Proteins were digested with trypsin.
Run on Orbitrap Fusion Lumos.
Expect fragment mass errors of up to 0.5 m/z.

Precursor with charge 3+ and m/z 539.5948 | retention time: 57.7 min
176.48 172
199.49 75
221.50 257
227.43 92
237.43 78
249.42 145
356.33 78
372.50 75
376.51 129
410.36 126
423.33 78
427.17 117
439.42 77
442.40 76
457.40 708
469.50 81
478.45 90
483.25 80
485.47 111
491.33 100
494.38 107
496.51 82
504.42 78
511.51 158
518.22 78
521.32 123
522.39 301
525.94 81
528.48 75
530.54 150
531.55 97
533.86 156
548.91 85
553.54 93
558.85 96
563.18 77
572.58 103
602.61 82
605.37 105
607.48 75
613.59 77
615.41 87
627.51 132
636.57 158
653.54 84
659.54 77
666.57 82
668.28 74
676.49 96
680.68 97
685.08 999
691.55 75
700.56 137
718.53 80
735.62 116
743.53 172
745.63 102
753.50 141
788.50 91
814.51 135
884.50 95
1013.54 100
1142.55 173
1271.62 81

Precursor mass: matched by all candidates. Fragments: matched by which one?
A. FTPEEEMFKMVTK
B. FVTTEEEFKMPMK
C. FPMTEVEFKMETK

Option: A; peptide: FTPEEEMFKMVTK.

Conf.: very high, 99%
Labelled peaks: y4+ 478.45, p-H2O+++ 533.86, y10++ 636.57, y11++ 685.08, y12++ 735.62, y6+ 753.50, y7+ 884.50, y8+ 1013.54, y9+ 1142.55, y10+ 1271.62